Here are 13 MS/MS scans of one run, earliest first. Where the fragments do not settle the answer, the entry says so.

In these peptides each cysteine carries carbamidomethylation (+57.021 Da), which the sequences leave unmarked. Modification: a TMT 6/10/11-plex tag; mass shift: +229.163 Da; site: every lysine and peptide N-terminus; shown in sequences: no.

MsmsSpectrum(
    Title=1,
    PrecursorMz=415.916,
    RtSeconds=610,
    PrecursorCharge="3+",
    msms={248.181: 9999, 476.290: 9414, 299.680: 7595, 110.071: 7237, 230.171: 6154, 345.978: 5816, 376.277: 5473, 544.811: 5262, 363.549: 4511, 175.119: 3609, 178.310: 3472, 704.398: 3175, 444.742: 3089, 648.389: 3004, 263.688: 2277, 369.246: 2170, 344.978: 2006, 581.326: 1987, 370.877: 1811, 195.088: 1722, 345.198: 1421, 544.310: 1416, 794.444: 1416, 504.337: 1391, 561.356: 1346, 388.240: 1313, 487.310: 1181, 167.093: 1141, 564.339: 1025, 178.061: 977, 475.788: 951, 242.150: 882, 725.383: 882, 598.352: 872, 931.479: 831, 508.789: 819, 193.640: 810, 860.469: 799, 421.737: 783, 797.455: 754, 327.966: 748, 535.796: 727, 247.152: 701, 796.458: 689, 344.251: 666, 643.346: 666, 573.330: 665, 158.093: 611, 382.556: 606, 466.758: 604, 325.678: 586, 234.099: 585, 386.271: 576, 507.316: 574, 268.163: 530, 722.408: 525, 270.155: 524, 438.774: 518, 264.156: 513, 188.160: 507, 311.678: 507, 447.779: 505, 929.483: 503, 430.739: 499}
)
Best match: RPN[Deamidated]SGQK
Confidence: 98%
Measured neutral mass: 1244.726 Da
Fragment assignments: 299.680 [b3++], 230.171 [cleaved tag], 376.277 [y1], 648.389 [y4], 581.326 [b3-NH3], 504.337 [y2], 561.356 [y3], 487.310 [y2-NH3], 725.383 [b5-NH3], 598.352 [b3], 193.640 [b1++], 860.469 [y6], 421.737 [y6-H2O++], 386.271 [b1], 430.739 [y6++]

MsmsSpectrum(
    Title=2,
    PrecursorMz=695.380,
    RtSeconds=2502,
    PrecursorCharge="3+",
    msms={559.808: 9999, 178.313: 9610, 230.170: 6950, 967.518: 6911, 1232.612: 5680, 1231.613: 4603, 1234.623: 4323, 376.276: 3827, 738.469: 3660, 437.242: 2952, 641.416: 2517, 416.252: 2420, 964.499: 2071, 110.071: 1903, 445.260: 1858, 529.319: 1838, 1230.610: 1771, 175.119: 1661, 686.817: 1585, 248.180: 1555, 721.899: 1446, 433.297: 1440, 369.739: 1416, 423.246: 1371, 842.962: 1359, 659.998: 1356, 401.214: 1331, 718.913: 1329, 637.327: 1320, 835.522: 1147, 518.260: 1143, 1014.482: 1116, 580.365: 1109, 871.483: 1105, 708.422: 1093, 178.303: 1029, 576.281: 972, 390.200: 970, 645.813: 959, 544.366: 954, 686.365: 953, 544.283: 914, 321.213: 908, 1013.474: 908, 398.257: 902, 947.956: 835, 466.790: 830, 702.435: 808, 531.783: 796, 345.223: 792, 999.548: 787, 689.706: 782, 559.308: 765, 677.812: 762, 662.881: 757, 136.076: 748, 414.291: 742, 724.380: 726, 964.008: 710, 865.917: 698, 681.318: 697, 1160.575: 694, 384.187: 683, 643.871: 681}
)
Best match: TNPPPHM[Oxidation]MPPPPPAK with an M+1 precursor
Confidence: 55%
Could also be: TNPPPHMM[Oxidation]PPPPPAK with an M+1 precursor (40%)
The peaks do not settle the modification site.
Measured neutral mass: 2083.118 Da (M+1 peak)
Fragment assignments, taking the likeliest candidate: 230.170 [cleaved tag], 376.276 [y1], 738.469 [y5], 437.242 [b6++], 641.416 [y4], 110.071 [immonium H], 445.260 [b2], 369.739 [y5++], 835.522 [y6], 576.281 [b8++], 544.366 [y3], 321.213 [y4++], 466.790 [y7++]

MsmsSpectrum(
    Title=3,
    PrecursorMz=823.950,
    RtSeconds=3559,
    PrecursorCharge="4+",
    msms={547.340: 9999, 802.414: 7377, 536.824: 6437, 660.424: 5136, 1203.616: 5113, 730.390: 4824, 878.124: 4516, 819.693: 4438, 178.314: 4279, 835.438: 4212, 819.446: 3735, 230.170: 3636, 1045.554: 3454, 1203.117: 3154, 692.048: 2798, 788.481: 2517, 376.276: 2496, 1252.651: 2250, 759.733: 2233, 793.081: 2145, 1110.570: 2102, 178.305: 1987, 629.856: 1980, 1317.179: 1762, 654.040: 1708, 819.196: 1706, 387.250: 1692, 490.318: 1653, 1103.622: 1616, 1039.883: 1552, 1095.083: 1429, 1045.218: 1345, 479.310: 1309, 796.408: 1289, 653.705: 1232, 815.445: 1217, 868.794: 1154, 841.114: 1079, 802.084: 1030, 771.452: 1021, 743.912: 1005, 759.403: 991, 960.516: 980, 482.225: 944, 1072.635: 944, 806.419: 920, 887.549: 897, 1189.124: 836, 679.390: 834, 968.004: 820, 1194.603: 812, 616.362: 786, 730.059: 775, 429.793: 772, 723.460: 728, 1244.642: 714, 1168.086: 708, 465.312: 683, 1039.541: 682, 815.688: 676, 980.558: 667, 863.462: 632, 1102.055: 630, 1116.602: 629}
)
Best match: KGELADGEVEKDDDSEVQIGNK with an M+1 precursor
Confidence: 99%
Measured neutral mass: 3291.771 Da (M+1 peak)
Fragment assignments: 547.340 [y3], 802.414 [b16+++], 536.824 [b6++], 660.424 [y4], 1203.616 [b16++ isotope], 730.390 [b14+++], 878.124 [b18+++], 819.693 [precursor-NH3++++ isotope], 835.438 [b17+++], 819.446 [precursor-NH3++++], 230.170 [cleaved tag], 1203.117 [b16++], 692.048 [b13+++], 788.481 [y5], 376.276 [y1], 1252.651 [b17++], 759.733 [b15+++ isotope], 1110.570 [y16++], 629.856 [b8++], 654.040 [b12+++ isotope], 819.196 [precursor-H2O++++], 387.250 [b3++], 490.318 [y2], 1103.622 [y8], 1095.083 [b14++], 479.310 [b5++], 653.705 [b12+++], 771.452 [y5-NH3], 743.912 [b10++], 759.403 [b15+++], 1072.635 [b6], 887.549 [y6], 679.390 [b9++], 968.004 [y13++], 1194.603 [b16-NH3++], 1168.086 [y17++], 1102.055 [y16-NH3++]

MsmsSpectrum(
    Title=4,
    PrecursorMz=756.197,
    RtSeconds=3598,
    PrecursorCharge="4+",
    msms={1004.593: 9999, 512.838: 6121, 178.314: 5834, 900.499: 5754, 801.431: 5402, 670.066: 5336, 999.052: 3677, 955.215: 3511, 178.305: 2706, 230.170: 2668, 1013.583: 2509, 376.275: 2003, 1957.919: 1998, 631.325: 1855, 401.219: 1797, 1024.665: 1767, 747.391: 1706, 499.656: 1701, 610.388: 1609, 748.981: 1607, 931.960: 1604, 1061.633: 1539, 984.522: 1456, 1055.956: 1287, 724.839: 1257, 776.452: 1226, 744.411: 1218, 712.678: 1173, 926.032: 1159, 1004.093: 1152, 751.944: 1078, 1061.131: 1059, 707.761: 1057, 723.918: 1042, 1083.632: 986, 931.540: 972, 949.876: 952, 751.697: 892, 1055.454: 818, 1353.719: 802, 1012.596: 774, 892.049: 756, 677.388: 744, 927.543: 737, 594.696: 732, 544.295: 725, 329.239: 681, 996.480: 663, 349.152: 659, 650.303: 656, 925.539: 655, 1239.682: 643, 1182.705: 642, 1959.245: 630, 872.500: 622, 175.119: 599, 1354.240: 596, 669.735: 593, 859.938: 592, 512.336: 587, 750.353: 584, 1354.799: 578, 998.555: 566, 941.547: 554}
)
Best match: EGQSIGVIPEGIDKN[Deamidated]GKPHK with an M+1 precursor
Confidence: 90%
Measured neutral mass: 3020.759 Da (M+1 peak)
Fragment assignments: 1004.593 [y12++], 512.838 [y5++], 900.499 [b7], 801.431 [b6], 670.066 [y12+++], 999.052 [b15++], 230.170 [cleaved tag], 1013.583 [b8], 376.275 [y1], 631.325 [b4], 1024.665 [y5], 499.656 [y7+++], 610.388 [y3], 748.981 [y7++], 1061.633 [y13++ isotope], 744.411 [b5], 1061.131 [y13++], 707.761 [y13+++], 594.696 [y10+++], 544.295 [b3], 1239.682 [b10], 872.500 [a7], 512.336 [internal GKP], 941.547 [b14++]

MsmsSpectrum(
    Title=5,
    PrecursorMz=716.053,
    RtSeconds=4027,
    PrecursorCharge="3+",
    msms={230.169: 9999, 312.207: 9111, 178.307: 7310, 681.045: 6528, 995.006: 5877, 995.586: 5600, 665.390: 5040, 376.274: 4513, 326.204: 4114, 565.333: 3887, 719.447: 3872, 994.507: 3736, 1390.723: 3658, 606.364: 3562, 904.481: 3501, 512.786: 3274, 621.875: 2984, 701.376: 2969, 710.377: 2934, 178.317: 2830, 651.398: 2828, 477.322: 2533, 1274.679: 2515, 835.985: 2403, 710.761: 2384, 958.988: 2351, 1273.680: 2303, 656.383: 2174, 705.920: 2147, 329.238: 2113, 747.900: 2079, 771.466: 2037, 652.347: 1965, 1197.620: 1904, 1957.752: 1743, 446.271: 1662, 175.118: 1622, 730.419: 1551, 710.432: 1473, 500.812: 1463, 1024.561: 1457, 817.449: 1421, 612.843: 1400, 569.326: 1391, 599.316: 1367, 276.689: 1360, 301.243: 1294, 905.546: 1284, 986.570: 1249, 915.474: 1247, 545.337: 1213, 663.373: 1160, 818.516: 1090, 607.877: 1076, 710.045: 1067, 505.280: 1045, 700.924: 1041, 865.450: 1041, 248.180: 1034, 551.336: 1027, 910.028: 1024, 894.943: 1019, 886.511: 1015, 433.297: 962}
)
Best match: STSFPVTPITANSESK plus a sodium ion in place of a proton (+21.982 Da), site not determined
Confidence: 30%
Could also be: SEVRLHTMNQDETK (5%)
More than one sequence is compatible with the scan.
Measured neutral mass: 2145.137 Da
Fragment assignments, taking the likeliest candidate: 230.169 [cleaved tag], 376.274 [y1], 710.377 [precursor-NH3+++], 747.900 [y12++], 652.347 [b4], 1197.620 [y9], 599.316 [y9++], 915.474 [y15++], 710.045 [precursor-H2O+++], 505.280 [b3]

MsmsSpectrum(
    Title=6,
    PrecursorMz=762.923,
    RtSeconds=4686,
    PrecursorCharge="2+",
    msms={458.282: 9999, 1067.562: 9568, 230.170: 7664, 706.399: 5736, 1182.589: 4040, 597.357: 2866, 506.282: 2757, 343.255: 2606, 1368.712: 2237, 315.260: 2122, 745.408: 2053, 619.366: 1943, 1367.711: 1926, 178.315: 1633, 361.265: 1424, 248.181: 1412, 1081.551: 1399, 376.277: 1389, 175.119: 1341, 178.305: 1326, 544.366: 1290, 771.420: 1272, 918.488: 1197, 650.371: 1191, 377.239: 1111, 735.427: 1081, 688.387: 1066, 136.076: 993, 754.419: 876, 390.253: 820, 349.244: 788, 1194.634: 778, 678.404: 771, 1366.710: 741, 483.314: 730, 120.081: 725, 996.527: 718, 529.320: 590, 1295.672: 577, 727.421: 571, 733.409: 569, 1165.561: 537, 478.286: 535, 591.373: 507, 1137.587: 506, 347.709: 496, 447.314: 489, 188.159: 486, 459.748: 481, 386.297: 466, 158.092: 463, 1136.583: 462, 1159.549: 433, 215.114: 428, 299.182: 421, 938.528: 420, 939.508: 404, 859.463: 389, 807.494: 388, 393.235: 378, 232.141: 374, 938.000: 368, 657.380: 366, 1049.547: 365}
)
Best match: IN[Deamidated]AGANFYIVGR
Confidence: 99%
Measured neutral mass: 1523.831 Da
Fragment assignments: 458.282 [b2], 1067.562 [y10], 230.170 [cleaved tag], 1182.589 [y11], 343.255 [b1], 315.260 [a1], 1081.551 [b8], 175.119 [y1], 771.420 [b6], 918.488 [b7], 136.076 [immonium Y], 754.419 [y6], 1194.634 [b9], 120.081 [immonium F], 996.527 [y9], 529.320 [b3], 1165.561 [y11-NH3], 158.092 [y1-NH3], 215.114 [y2-NH3], 939.508 [y8], 232.141 [y2], 657.380 [b5]

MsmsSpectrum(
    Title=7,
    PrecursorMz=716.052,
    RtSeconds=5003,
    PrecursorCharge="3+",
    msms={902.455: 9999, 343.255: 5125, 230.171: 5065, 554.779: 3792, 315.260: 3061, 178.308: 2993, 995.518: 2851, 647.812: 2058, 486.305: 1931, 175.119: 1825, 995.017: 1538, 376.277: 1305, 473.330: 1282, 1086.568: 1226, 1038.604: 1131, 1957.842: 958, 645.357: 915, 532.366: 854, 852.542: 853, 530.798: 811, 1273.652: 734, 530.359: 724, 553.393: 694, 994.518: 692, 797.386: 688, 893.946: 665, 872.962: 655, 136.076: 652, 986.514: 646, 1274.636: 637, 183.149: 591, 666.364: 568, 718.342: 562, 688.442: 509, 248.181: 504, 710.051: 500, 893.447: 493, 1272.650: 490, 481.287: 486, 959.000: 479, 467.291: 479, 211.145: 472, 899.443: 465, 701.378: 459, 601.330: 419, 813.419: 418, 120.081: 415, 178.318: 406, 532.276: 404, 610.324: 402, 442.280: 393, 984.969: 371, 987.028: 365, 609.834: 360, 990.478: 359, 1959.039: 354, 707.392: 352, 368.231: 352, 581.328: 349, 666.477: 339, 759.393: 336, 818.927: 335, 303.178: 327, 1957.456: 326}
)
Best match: IPIIADADTGGGNALNVQR plus a sodium ion in place of a proton (+21.982 Da), site not determined
Confidence: 40%
Measured neutral mass: 2145.134 Da
Fragment assignments: 902.455 [y18++], 343.255 [b1], 230.171 [cleaved tag], 315.260 [a1], 647.812 [y13++], 175.119 [y1], 1086.568 [y11], 852.542 [b6], 553.393 [b3], 797.386 [y16++], 893.946 [y18-NH3++], 710.051 [precursor-H2O+++], 893.447 [y18-H2O++], 581.328 [internal PIIADA], 666.477 [b4], 303.178 [y2]

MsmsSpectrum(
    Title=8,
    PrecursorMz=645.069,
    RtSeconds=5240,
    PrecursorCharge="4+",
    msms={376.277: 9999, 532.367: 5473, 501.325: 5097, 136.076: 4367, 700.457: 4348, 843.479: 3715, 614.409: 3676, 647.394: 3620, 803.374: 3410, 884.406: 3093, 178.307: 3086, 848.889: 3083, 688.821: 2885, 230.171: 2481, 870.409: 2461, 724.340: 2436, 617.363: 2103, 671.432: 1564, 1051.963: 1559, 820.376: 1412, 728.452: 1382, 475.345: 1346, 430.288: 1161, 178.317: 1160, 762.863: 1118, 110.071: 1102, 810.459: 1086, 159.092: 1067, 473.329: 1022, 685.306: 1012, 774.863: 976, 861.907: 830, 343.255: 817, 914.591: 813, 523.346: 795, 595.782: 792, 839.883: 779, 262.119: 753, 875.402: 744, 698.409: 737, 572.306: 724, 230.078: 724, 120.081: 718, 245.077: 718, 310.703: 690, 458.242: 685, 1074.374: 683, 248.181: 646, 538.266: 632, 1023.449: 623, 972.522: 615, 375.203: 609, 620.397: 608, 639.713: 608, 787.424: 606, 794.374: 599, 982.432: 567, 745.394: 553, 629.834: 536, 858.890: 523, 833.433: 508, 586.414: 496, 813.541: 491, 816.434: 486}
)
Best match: LSAIGGDEGTAWDDGAYDGVK and a sodium ion in place of a proton (+21.982 Da), position not fixed by the fragments
Confidence: 90%
Measured neutral mass: 2576.247 Da
Fragment assignments: 376.277 [y1], 532.367 [y3], 501.325 [b3], 136.076 [immonium Y], 700.457 [a6], 843.479 [b7], 614.409 [b4], 647.394 [y4], 803.374 [y13++], 688.821 [y10++], 230.171 [cleaved tag], 724.340 [y11++], 671.432 [b5], 728.452 [b6], 475.345 [y2], 430.288 [b2], 810.459 [y5], 159.092 [immonium W], 473.329 [a3], 774.863 [y12++], 343.255 [b1], 595.782 [y9++], 230.078 [internal GGD], 245.077 [internal DE], 972.522 [b8], 794.374 [y13-H2O++], 982.432 [y17++], 858.890 [y14-H2O++], 586.414 [a4]

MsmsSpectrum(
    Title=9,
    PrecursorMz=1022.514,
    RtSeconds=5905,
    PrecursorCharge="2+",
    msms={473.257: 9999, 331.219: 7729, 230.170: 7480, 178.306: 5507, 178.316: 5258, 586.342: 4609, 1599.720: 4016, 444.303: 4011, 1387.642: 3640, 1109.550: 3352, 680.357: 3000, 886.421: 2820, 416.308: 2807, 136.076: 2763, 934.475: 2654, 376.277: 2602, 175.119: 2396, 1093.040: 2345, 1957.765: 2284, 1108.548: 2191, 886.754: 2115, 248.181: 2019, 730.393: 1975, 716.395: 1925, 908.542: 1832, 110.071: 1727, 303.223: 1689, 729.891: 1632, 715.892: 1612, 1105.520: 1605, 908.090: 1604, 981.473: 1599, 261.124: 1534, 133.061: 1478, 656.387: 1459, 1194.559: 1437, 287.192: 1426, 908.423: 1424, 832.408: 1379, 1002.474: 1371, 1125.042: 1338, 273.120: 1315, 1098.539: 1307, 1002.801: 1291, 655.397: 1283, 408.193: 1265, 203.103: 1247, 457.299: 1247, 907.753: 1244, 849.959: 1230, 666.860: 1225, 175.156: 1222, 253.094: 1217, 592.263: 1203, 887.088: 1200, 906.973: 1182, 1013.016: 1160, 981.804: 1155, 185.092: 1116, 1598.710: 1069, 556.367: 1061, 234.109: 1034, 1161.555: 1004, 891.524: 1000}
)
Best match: TIPDYDYLPYFYSR with an M+2 precursor
Confidence: 75%
Measured neutral mass: 2043.013 Da (M+2 peak)
Fragment assignments: 331.219 [b1], 230.170 [cleaved tag], 1599.720 [y12 isotope], 444.303 [b2], 1109.550 [y8 isotope], 416.308 [a2], 136.076 [immonium Y], 934.475 [b6], 175.119 [y1], 1108.548 [y8], 303.223 [a1], 656.387 [b4], 832.408 [y6], 408.193 [y3-NH3], 1598.710 [y12]

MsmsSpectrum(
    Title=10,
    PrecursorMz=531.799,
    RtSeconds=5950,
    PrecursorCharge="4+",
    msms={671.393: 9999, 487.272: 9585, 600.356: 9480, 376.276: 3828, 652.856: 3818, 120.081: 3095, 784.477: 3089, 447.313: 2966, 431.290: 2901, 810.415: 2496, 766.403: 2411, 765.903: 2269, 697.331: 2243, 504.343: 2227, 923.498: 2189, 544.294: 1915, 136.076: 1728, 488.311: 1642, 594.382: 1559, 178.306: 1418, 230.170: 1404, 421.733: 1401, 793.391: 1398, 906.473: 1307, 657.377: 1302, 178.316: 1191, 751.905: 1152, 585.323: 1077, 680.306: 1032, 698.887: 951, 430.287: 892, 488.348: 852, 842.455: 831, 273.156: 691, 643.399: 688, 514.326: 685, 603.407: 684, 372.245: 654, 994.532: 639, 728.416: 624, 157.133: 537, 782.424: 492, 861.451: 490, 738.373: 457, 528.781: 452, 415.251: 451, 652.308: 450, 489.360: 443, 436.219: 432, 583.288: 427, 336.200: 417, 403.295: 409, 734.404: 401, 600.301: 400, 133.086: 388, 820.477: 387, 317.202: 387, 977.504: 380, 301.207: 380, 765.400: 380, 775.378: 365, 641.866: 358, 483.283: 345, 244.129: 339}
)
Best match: NAELANLLVDPEFAK with a sodium ion in place of a proton (+21.982 Da); the site is not settled
Confidence: 90%
Protein: 6-phosphogluconate dehydrogenase, decarboxylating 2 (PGD2, Q9FWA3) | Location: 392-406 | Measured neutral mass: 2123.167 Da
Fragment assignments: 376.276 [y1], 120.081 [immonium F], 447.313 [y2], 544.294 [b3], 594.382 [y3], 230.170 [cleaved tag], 421.733 [y5++], 657.377 [b4], 585.323 [y8++], 698.887 [y10++], 430.287 [y2-NH3], 842.455 [b6], 728.416 [b5], 528.781 [y7++], 415.251 [b2], 734.404 [y11++], 641.866 [y9++]

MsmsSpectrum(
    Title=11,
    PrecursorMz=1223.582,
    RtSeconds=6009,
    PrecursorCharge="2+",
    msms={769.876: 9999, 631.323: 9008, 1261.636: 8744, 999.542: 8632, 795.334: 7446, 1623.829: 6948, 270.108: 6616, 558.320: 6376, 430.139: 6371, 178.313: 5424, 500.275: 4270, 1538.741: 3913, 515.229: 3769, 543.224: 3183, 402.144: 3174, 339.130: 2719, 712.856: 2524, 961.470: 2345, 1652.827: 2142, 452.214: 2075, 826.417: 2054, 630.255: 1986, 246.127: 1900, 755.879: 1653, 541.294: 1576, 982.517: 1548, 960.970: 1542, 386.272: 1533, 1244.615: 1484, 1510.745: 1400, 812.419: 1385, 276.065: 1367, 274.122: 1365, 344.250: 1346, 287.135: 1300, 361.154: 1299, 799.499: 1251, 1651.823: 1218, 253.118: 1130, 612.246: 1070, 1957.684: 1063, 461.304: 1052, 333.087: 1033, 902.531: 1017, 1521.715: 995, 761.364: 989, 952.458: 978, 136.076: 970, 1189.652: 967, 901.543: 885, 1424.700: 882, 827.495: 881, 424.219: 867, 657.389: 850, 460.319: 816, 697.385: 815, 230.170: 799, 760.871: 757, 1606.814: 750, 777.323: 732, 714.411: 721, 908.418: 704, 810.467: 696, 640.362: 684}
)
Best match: RGDVGLGDFDYNLPGDCLSF
Confidence: 99%
Measured neutral mass: 2445.149 Da
Fragment assignments: 769.876 [b12++], 631.323 [b10++], 1261.636 [b10], 999.542 [b8], 795.334 [y7], 1623.829 [a13], 270.108 [internal PGD], 558.320 [b3], 430.139 [internal PGDC], 1538.741 [b12], 543.224 [internal PGDCL], 712.856 [b11++], 961.470 [b16++ isotope], 1652.827 [b13 isotope], 826.417 [b13++], 630.255 [internal PGDCLS], 246.127 [internal CL-CO], 541.294 [b3-NH3], 982.517 [b8-NH3], 960.970 [b16++], 386.272 [b1], 1244.615 [b10-NH3], 1510.745 [a12], 276.065 [internal DC], 274.122 [internal CL], 361.154 [internal CLS], 799.499 [a6], 1651.823 [b13], 253.118 [y2], 333.087 [internal GDC], 1521.715 [b12-NH3], 761.364 [b12-NH3++], 952.458 [b16-NH3++], 136.076 [immonium Y], 1424.700 [b11], 827.495 [b6], 657.389 [b4], 697.385 [b5-NH3], 230.170 [cleaved tag], 760.871 [b12-H2O++], 777.323 [y7-H2O], 714.411 [b5], 908.418 [y8], 810.467 [b6-NH3], 640.362 [b4-NH3]

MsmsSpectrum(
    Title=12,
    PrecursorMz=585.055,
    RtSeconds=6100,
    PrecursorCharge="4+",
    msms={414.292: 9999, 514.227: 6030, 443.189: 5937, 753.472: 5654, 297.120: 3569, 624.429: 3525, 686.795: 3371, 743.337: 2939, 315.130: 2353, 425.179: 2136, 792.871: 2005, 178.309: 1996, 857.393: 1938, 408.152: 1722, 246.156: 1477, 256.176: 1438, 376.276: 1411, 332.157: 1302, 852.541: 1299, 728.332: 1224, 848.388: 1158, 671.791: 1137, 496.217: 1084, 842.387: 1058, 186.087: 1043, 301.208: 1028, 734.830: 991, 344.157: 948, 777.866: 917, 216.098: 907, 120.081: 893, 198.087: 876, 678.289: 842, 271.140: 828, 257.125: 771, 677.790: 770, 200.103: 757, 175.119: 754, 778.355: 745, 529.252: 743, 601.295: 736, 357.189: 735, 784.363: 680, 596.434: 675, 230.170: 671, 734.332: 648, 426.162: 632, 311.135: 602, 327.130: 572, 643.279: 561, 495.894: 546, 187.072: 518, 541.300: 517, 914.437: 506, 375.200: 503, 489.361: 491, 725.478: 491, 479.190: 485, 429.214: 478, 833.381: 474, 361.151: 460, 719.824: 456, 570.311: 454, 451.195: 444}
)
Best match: ALPLEVISNGFQISPEEAR plus a calcium ion in place of two protons (+37.947 Da), site not determined
Confidence: 90%
Measured neutral mass: 2336.191 Da
Fragment assignments: 414.292 [b2], 753.472 [b5], 624.429 [b4], 686.795 [y12++], 743.337 [y13++], 792.871 [y14++], 857.393 [y15++], 246.156 [y2], 852.541 [b6], 848.388 [y15-H2O++], 301.208 [b1], 734.830 [y13-NH3++], 120.081 [immonium F], 678.289 [y12-H2O++ isotope], 677.790 [y12-H2O++], 175.119 [y1], 357.189 [y3-H2O], 784.363 [y14-NH3++], 596.434 [a4], 230.170 [cleaved tag], 734.332 [y13-H2O++], 643.279 [y11++], 375.200 [y3], 725.478 [a5]

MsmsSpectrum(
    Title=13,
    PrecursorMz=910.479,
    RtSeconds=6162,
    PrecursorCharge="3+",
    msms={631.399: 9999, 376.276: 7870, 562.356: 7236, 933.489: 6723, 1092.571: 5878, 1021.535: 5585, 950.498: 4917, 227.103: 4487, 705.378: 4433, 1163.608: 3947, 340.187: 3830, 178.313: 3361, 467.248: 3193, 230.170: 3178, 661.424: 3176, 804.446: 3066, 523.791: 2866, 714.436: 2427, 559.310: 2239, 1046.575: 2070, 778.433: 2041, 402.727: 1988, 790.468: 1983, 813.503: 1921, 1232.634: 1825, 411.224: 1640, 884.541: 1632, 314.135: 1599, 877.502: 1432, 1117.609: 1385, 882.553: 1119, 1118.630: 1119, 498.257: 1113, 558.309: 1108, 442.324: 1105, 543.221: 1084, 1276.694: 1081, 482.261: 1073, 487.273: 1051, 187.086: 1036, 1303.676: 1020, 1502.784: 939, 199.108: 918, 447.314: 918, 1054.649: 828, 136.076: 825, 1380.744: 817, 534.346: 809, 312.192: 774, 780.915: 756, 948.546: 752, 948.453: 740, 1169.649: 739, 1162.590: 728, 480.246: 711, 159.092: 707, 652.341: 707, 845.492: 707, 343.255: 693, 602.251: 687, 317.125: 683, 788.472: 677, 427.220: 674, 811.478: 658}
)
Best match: AADAFVELADASGYGLAVM[Oxidation]PSAK with an M+1 precursor
Confidence: 90%
Measured neutral mass: 2728.415 Da (M+1 peak)
Fragment assignments: 631.399 [y4], 376.276 [y1], 933.489 [b7], 705.378 [b5], 230.170 [cleaved tag], 804.446 [b6], 714.436 [y5-CH4SO], 559.310 [b4 isotope], 1046.575 [b8], 778.433 [y5], 813.503 [y6-CH4SO], 1232.634 [b10], 884.541 [y7-CH4SO], 877.502 [y6], 1117.609 [b9], 558.309 [b4], 487.273 [b3], 1303.676 [b11], 447.314 [y2], 1054.649 [y9-CH4SO], 136.076 [immonium Y], 534.346 [y3], 948.546 [y7]

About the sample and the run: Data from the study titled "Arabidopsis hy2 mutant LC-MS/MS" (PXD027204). Origin (species): Arabidopsis thaliana. Sample conditions: strain: Col-4; material: seedlings; genotype: wild type; medium: half-strength Murashige and Skoog, 1% sucrose, agar; fraction: 5. Protease used: trypsin. Note that the data were acquired on Orbitrap Fusion Lumos with HCD fragmentation.